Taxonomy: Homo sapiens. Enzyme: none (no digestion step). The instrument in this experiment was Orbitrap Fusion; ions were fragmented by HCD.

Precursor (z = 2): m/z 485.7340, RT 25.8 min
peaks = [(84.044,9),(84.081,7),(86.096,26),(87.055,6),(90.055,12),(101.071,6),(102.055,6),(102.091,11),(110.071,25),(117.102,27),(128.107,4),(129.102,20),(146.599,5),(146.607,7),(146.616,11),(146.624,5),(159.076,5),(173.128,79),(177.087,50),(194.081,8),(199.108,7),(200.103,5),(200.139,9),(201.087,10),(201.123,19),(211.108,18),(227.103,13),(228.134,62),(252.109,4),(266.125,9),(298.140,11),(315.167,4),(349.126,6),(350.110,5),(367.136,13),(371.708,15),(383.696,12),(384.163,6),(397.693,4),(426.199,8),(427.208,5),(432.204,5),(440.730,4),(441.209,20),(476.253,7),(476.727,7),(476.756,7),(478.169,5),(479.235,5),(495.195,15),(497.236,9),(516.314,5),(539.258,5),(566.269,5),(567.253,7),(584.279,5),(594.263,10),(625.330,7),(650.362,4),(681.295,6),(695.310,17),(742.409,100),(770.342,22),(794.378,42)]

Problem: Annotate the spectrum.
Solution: 90.055: y1, 177.087: y2, 770.342: y7, 201.123: b2, 567.253: b5, 695.310: b6, 794.378: b7, 397.693: b7^2, 441.209: b8^2, 159.076: y2-18, 298.140: b3-18, 432.204: b8-18^2, 173.128: a2, 539.258: a5, 476.727: prec-18^2, 315.167: QVS internal, 367.136: DNH internal, 479.235: NHQV internal, 495.195: DNHQ internal, 84.044: imm Q-17, 86.096: imm L/I, 87.055: imm N, 101.071: imm Q, 110.071: imm H

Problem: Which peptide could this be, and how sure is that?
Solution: SLDNHQVSA (0.99)

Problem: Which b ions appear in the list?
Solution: b2, b5, b6, b7 and b8.